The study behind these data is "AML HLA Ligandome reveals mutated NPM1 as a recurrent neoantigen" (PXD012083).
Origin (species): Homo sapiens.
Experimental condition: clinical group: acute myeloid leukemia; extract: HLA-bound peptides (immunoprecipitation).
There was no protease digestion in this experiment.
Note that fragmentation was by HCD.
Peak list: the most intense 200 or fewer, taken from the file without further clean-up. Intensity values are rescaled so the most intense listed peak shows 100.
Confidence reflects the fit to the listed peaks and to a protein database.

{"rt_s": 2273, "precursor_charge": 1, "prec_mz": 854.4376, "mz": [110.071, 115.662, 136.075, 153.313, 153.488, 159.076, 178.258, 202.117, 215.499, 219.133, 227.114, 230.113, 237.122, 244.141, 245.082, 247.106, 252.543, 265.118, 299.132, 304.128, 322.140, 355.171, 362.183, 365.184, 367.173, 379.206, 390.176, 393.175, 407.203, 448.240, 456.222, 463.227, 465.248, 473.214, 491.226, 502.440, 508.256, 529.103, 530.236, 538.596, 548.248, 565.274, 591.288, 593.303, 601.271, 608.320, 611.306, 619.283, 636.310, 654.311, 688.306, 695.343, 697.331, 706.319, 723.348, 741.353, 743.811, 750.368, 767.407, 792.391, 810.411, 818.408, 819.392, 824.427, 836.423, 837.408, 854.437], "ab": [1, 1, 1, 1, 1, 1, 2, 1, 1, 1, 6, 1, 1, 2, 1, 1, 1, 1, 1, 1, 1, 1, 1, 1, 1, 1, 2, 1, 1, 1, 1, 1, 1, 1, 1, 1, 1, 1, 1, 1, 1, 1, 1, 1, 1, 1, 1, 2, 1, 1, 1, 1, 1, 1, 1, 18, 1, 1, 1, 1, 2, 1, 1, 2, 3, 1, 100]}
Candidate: SRYTGASL
Confidence: firm
Chemical formula: C36H59N11O13
Theoretical neutral mass: 853.4294 Da
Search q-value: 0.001
Protein match: Histone deacetylase 3 (HDAC3, O15379)
Observed mass: 853.430 Da
Residues the ladder does not order: none
Ion assignments: [(219.133, "y2"), (448.240, "y5"), (611.306, "y6"), (767.407, "y7"), (244.141, "b2"), (407.203, "b3"), (508.256, "b4"), (565.274, "b5"), (636.310, "b6"), (723.348, "b7"), (593.303, "y6-H2O"), (750.368, "y7-NH3"), (491.226, "b4-NH3"), (548.248, "b5-NH3"), (619.283, "b6-NH3"), (706.319, "b7-NH3"), (379.206, "a3"), (608.320, "a6"), (836.423, "prec-H2O"), (837.408, "prec-NH3"), (854.437, "prec"), (230.113, "int TGA"), (304.128, "int YTG-H2O"), (322.140, "int YTG"), (393.175, "int YTGA"), (136.075, "immonium Y")]